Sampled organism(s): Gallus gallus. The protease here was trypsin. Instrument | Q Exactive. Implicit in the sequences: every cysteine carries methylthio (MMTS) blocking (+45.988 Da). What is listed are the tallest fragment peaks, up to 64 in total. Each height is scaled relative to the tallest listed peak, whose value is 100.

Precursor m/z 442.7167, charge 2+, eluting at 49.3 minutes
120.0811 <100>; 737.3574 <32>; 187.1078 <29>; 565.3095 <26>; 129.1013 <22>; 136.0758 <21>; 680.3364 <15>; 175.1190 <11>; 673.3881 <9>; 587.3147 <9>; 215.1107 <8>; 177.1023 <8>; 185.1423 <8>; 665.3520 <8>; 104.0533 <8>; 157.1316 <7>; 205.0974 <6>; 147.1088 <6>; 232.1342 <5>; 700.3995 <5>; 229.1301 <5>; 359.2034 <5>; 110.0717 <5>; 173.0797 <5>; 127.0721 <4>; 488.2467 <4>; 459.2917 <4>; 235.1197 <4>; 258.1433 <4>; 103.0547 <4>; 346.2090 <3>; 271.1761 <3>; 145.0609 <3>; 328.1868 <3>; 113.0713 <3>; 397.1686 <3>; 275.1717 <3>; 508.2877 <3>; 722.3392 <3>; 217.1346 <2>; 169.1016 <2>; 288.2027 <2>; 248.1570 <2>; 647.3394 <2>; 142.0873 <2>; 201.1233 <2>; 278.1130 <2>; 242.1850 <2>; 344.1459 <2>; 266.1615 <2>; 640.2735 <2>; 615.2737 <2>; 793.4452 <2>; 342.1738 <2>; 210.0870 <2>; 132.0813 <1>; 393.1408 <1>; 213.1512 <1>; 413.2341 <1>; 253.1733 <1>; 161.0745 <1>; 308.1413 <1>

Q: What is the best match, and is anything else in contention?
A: FGDGGYIR, 99%

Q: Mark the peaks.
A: 120.0811 is imm(F), 136.0758 is imm(Y), 175.1190 is y1, 177.1023 is a2, 205.0974 is b2, 271.1761 is y2-NH3, 278.1130 is internal GGY, 288.2027 is y2, 393.1408 is internal DGGY, 508.2877 is y4, 565.3095 is y5, 680.3364 is y6, 737.3574 is y7

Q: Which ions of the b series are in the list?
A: b2.

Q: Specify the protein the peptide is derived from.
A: Cathepsin S (CTSS, A0A8V1AFH0), residues 506 to 513; number of other genes with the same peptide: 1.

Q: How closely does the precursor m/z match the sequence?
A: Theory gives m/z 442.7167; the error is then 0.0 ppm.

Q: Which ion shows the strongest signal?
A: The peak at m/z 120.0811 is assigned to imm(F), which represents the immonium ion of phenylalanine.